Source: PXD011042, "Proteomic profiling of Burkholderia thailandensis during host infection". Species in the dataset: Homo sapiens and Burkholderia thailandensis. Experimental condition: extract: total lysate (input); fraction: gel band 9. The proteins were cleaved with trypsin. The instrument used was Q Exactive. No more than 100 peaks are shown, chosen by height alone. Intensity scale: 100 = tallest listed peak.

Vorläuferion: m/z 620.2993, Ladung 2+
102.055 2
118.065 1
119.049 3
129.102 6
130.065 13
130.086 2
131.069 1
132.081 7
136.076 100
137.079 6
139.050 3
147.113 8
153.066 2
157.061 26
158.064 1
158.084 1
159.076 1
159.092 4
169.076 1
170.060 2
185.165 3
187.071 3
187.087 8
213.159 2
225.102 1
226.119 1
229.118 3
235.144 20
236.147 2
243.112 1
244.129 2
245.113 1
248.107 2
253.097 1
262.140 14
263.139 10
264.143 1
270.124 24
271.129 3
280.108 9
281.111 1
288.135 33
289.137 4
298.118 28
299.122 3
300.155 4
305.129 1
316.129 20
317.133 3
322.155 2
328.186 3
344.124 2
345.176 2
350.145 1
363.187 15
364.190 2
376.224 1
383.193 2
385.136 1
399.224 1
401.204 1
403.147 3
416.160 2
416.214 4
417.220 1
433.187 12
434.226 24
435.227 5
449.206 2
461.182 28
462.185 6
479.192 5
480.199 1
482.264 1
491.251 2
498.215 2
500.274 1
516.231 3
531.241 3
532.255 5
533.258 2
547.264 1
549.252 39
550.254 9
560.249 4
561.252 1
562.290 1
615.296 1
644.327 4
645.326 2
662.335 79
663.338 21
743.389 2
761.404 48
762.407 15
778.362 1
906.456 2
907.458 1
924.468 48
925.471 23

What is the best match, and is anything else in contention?
- EWYVIDATDK	99%

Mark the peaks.
a1 102.055
y1-18 129.102
y1-17 130.086
Imm-Y 136.076
Imm-Y M+1 137.079
y1 147.113
int. DA-28 159.076
Imm-W 159.092
int. VI-28 185.165
int. DA 187.071
int. VI 213.159
int. ID 229.118
int. YV-28 235.144
int. YV-28 M+1 236.147
y2-18 244.129
y2-17 245.113
y2 262.140
int. YV 263.139
int. YV M+1 264.143
a2 288.135
a2 M+1 289.137
b2-18 298.118
b2-18 M+1 299.122
int. IDA 300.155
b2 316.129
b2 M+1 317.133
int. VID 328.186
y3-18 345.176
y3 363.187
y3 M+1 364.190
int. YVI 376.224
int. VIDA 399.224
int. IDAT 401.204
int. DATD 403.147
y4-18 416.214
y4-18 M+1 417.220
y4 434.226
y4 M+1 435.227
b3-18 461.182
b3-18 M+1 462.185
b3 479.192
b3 M+1 480.199
int. YVID 491.251
y5-18 531.241
y9-17^2+ 547.264
y5 549.252
y5 M+1 550.254
b4-18 560.249
b4-18 M+1 561.252
y6-18 644.327
y6-18 M+1 645.326
y6 662.335
y6 M+1 663.338
y7-18 743.389
y7 761.404
y7 M+1 762.407
y8-18 906.456
y8-18 M+1 907.458
y8 924.468
y8 M+1 925.471

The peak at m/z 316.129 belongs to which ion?
m/z 316.129 is identified as b2, representing the first 2 residues (EW), charge 1+.

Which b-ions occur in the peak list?
b2 and b3.

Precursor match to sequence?
Error +1.7 ppm vs. calculated m/z 620.2982.